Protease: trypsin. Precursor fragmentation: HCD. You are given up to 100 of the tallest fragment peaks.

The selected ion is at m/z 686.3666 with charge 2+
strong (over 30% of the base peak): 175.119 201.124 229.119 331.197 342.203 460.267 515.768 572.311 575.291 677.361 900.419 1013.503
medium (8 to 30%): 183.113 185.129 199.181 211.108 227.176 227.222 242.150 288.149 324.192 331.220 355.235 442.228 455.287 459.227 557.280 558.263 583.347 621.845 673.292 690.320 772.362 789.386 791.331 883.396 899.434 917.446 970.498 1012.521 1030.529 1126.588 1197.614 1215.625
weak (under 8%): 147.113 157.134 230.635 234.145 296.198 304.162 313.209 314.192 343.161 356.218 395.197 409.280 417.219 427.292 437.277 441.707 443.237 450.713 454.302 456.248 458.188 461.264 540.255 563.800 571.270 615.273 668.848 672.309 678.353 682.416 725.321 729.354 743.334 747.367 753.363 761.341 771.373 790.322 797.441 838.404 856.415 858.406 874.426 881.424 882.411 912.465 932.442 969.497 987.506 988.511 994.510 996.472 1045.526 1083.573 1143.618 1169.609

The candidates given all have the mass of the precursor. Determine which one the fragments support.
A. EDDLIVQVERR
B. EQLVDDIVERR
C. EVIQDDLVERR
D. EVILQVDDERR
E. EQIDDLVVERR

Final answer: D, EVILQVDDERR. Ion types: b and y; matched: 6 for A, 6 for B, 12 for C, 22 for D and 6 for E.

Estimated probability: 99%
Peak annotations:
b2: 229.119
p-H2O(2+): 677.361
a2: 201.124
y1: 175.119
b3: 342.203
y9(2+): 572.311
y8(2+): 515.768
y8-NH3: 1013.503
y7-NH3: 900.419
y4: 575.291
y3: 460.267
y2: 331.220
y6-NH3: 772.362
y10(2+): 621.845
b3-H2O: 324.192
y5-NH3: 673.292
y8: 1030.529
y7: 917.446
b10: 1197.614
b2-H2O: 211.108
b4: 455.287
LQ internal: 242.150
IL-CO internal: 199.181
y9-NH3: 1126.588
IL internal: 227.176
y6: 789.386
y7-H2O: 899.434
y8-H2O: 1012.521
y7(2+): 459.227
ILQ internal: 355.235
y5: 690.320
y4-H2O: 557.280
y4-NH3: 558.263
b5: 583.347
y6-H2O: 771.373
y3-NH3: 443.237
y5-H2O: 672.309
b4-H2O: 437.277
y7-NH3(2+): 450.713
QVDD internal: 458.188
y2-H2O: 313.209
b6: 682.416
y9: 1143.618
LQVD internal: 456.248
y6(2+): 395.197
a4: 427.292
y9-NH3(2+): 563.800
b7: 797.441
QVD internal: 343.161
y2-NH3: 314.192
b8: 912.465
VILQ internal: 454.302